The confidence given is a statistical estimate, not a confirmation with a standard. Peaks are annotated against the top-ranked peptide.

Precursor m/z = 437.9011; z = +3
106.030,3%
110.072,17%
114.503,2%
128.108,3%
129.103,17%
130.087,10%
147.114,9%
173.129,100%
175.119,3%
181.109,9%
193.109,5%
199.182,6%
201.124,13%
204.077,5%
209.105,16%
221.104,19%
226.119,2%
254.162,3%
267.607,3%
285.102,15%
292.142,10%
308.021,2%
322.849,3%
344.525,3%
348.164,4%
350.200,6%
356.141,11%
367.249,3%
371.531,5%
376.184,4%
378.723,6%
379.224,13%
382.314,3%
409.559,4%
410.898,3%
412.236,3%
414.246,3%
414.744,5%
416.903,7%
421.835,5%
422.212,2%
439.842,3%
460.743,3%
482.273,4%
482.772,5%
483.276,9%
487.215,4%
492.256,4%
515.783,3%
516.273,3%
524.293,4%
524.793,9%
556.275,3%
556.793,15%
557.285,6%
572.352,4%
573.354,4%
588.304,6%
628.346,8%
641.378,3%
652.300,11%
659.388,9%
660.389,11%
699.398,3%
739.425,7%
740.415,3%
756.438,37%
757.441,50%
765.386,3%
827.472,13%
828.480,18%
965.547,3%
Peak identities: 110.072 imm H; 129.103 y(1)-H2O; 130.087 y(1)-NH3; 147.114 y(1); 173.129 a(2); 201.124 b(2); 348.164 b(3); 356.141 internal M[+15.9949]HA; 378.723 y(7)++; 414.246 y(8)++; 482.772 y(9)++; 492.256 b(5)-CH4SO; 572.352 y(5); 641.378 y(6)-H2O; 659.388 y(6); 756.438 y(7); 827.472 y(8)
Peptide: SIM[+15.9949]HAPSARPTK
How sure: almost certain, 99%
Alternative assignments: none found
Molecular formula: C55H94N18O17S
Error: +3.8 ppm
Share of listed intensity explained: 42%
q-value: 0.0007
Species: Saccharomyces cerevisiae
Neutral mass: 1310.681 Da
Peptide ends: one end was not made by the enzyme
Residues whose order the peaks leave open: S1-I2, A8-T11

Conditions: The sample is from Saccharomyces cerevisiae. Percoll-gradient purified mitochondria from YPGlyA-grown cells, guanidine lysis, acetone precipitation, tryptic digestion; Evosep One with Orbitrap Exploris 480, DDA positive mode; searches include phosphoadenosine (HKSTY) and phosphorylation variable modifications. Recorded for this sample: material: mitochondria; genotype: fmp40 deletion; method: Orbitrap Exploris 480, DDA positive mode. Cleaved with trypsin. Fragmented by HCD.